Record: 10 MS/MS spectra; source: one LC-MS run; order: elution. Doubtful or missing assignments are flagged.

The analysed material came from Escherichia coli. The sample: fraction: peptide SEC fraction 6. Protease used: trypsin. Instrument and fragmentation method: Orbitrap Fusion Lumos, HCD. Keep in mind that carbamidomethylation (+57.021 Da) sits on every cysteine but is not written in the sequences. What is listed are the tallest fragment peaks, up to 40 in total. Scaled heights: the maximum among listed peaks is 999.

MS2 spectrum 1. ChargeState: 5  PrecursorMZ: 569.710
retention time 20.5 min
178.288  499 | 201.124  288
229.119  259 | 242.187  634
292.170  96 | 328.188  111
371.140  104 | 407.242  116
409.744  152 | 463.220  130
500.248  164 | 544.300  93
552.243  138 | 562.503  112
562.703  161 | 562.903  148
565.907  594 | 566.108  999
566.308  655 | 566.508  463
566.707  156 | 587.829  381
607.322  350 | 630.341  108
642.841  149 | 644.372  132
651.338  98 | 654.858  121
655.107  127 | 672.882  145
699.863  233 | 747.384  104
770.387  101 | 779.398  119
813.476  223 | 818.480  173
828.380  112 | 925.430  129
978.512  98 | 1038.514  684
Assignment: LKDLHPELEVIGTNADDAVPHYLRK isolated at M+1 (probable)
Fragment annotation:
mz,ion
813.476,y6
407.242,y6++
607.322,y10++
642.841,y11++
699.863,y12++
242.187,b2
587.829,b10++
644.372,b11++
672.882,b12++
544.300,b15+++
770.387,y14-NH3++
565.907,p-H2O^5
566.108,p-NH3^5
201.124,int. DL-CO
229.119,int. DL
566.308,p-NH3^5 M+1
566.508,p-NH3^5 M+2
566.707,p-NH3^5 M+3

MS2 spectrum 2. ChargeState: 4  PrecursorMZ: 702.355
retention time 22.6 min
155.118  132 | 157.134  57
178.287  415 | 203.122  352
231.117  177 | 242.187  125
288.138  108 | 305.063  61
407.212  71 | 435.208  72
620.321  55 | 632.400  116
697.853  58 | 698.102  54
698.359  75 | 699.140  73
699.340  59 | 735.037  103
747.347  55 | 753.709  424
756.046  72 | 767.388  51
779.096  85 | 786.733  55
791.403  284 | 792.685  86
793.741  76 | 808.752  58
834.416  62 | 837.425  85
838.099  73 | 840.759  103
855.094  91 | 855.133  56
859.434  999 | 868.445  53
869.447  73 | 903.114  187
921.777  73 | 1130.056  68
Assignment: VMGFIGGTSDRPAPISDKE[Methyl]VDAIM[Oxidation]NR (unlikely); alternatively VMGFIGGTSDR[Methyl]PAPISDKEVDAIM[Oxidation]NR (unlikely); alternatively VMGFIGGTSDRPAPISD[Methyl]KEVDAIM[Oxidation]NR (unlikely); alternatively VMGFIGGTSD[Methyl]RPAPISDKEVDAIM[Oxidation]NR (unlikely)
Fragment annotation (top candidate):
mz,ion
620.321,y5
834.416,y7
1130.056,y21++
753.709,y21+++
791.403,y22+++
859.434,y24+++
903.114,y25+++
231.117,b2
288.138,b3
435.208,b4
203.122,a2
407.212,a4
697.853,p-H2O++++
698.102,p-NH3++++
698.359,p-NH3++++ M+1

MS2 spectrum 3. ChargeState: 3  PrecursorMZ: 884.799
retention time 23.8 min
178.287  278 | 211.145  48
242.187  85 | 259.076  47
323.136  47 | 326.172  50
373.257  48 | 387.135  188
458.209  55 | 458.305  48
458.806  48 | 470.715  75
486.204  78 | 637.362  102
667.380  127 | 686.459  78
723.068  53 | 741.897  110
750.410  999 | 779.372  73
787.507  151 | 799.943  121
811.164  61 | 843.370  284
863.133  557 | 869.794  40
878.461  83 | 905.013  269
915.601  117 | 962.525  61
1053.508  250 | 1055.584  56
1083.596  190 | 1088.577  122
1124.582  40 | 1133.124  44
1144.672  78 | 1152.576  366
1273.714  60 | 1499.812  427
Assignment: QMQVGGKDPLVPEENDKTTVIALR[Methyl] (probable)
Fragment annotation:
mz,ion
373.257,y3
686.459,y6
787.507,y7
915.601,y8
458.305,y8++
1144.672,y10
1273.714,y11
637.362,y11++
1499.812,y13
750.410,y13++
799.943,y14++
905.013,y16++
962.525,y17++
1083.596,y20++
1133.124,y21++
741.897,y13-NH3++
211.145,int. PL
326.172,int. DPL
458.806,y8++ M+1

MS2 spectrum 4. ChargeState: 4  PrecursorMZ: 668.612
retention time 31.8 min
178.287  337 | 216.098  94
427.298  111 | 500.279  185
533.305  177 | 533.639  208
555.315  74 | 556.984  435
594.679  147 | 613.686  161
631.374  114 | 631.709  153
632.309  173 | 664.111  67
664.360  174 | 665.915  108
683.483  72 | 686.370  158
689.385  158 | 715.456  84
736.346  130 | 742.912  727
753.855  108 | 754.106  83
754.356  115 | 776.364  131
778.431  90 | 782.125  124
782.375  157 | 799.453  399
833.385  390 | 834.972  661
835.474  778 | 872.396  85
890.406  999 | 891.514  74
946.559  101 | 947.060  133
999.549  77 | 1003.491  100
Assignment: KGAE[Methyl]LANSFKPDVIIALGGGSPMDAAK (unlikely); alternatively KGAELANSFKPD[Methyl]VIIALGGGSPMDAAK (unlikely)
Fragment annotation (top candidate):
mz,ion
632.309,y6
776.364,y8
833.385,y9
890.406,y10
1003.491,y11
686.370,b13++
742.912,b14++
799.453,b15++
533.305,b15+++
834.972,b16++
556.984,b16+++
891.514,b17++
594.679,b17+++
613.686,b18+++
872.396,y10-H2O
664.111,p-H2O++++
664.360,p-NH3++++
533.639,b15+++ M+1
835.474,b16++ M+1

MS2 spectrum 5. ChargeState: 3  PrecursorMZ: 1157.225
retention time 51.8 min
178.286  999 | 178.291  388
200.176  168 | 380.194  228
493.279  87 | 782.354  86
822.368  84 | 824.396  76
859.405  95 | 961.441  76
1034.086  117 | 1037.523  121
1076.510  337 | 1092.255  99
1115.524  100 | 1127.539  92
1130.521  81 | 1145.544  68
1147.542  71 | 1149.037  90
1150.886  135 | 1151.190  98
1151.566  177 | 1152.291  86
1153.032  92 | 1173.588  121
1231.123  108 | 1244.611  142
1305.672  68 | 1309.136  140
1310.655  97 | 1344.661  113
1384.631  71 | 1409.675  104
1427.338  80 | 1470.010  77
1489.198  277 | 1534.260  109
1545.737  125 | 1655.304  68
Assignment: LEHLCEAEWDLLVVDEAHHLVWSE[Methyl]DAPSR (unlikely); alternatively LEHLCEAEWDLLVVDEAHHLVWSED[Methyl]APSR (unlikely)
Fragment annotation (top candidate):
mz,ion
961.441,y8
1173.588,y10
1310.655,y11
824.396,y14++
1037.523,y18++
1151.566,y20++
1244.611,y21++
1309.136,y22++
1344.661,y23++
1489.198,y25++
1545.737,y26++
1076.510,y27+++
380.194,b3
493.279,b4
782.354,b6
1149.037,b19++

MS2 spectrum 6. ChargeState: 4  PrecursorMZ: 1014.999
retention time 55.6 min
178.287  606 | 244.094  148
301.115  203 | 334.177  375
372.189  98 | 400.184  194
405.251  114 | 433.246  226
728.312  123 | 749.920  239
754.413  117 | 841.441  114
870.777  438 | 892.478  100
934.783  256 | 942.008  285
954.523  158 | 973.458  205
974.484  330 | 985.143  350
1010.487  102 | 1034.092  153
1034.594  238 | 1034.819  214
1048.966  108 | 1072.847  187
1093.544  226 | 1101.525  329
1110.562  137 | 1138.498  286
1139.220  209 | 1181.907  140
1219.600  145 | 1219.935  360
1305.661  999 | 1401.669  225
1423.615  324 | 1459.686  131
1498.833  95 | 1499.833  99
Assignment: NEGVLQLSLNADPQFDEPPKESYCEQIIMDHLGLR isolated at M+1 (probable)
Fragment annotation:
mz,ion
1093.544,y18++
1401.669,y23++
934.783,y23+++
1034.819,y26+++
1101.525,y28+++
1139.220,y29+++
1181.907,y30+++
1219.600,y31+++
244.094,b2
301.115,b3
400.184,b4
754.413,b7
841.441,b8
954.523,b9
372.189,a4
1010.487,p-NH3++++
1219.935,y31+++ M+1

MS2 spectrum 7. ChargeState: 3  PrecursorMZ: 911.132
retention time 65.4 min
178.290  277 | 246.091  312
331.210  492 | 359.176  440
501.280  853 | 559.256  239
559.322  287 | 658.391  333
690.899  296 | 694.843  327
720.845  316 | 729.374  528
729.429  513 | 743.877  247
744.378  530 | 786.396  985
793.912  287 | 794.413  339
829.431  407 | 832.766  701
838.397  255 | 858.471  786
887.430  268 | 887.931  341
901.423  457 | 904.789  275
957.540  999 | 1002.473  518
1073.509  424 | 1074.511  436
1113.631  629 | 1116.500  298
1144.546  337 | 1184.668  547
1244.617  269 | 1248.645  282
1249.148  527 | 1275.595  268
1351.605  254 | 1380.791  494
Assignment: FSPGYM[Oxidation]AMAHQLPVAGVVEAVIDGVR isolated at M+1 (possible); alternatively FSPGYMAM[Oxidation]AHQLPVAGVVEAVIDGVR isolated at M+1 (unlikely); alternatively FSP[Oxidation]GYMAMAHQLPVAGVVEAVIDGVR isolated at M+1 (unlikely)
Fragment annotation (top candidate):
mz,ion
331.210,y3
559.322,y5
658.391,y6
729.429,y7
858.471,y8
957.540,y9
1113.631,y11
1184.668,y12
1380.791,y14
690.899,y14++
1248.645,y24++
832.766,y24+++
887.430,b17++
904.789,p-H2O+++
887.931,b17++ M+1
1249.148,y24++ M+1

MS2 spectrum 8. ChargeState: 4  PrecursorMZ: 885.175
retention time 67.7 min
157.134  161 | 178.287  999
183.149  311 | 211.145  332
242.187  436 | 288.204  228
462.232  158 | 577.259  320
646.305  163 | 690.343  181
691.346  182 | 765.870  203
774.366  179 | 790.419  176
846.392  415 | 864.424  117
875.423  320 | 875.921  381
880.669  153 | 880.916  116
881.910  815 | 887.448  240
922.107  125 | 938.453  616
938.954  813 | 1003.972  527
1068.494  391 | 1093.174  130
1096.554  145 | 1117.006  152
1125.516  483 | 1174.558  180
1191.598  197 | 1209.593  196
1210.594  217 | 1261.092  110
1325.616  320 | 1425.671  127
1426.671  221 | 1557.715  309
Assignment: ATSSDLAQIESALNEMIANNQDREAFNEADIR isolated at M+1 (probable)
Fragment annotation:
mz,ion
288.204,y2
864.424,y7
846.392,y14++
881.910,y15++
938.453,y16++
1003.972,y17++
1068.494,y18++
1125.516,y19++
1261.092,y22++
1325.616,y23++
646.305,b7
774.366,b8
887.448,b9
1174.558,b12
1117.006,y19-NH3++
880.669,p-NH3++++
880.916,p-NH3++++ M+1
938.954,y16++ M+1

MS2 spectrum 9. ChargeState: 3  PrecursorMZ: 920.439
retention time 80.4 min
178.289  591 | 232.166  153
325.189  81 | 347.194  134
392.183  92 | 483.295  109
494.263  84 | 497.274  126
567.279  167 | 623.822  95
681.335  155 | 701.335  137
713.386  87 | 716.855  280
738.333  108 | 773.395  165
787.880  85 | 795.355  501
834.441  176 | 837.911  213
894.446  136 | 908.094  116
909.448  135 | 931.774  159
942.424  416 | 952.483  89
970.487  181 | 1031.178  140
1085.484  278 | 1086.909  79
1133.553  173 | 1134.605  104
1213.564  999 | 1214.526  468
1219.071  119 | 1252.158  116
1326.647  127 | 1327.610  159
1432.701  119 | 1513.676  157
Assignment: none found

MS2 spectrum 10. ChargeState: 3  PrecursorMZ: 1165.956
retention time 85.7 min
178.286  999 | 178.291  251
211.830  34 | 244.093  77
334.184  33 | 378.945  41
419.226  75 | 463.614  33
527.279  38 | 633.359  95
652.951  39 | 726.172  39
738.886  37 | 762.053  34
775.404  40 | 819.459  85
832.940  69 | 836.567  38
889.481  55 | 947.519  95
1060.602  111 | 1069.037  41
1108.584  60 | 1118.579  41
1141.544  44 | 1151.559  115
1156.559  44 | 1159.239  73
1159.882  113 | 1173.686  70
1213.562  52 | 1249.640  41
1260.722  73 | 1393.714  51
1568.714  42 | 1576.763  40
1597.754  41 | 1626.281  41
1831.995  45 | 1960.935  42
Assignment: GIMLDHATGIVVGETAVIENDVSILQSVTLGGTGK isolated at M+1 (possible); alternatively GIMLDHATGIVVGETAVIEN[Deamidated]DVSILQSVTLGGTGK (unlikely)
Fragment annotation (top candidate):
mz,ion
419.226,y5
633.359,y7
819.459,y9
947.519,y10
1060.602,y11
1173.686,y12
1260.722,y13
1108.584,b11
1393.714,b14
832.940,b17++
889.481,b18++
738.886,b15-H2O++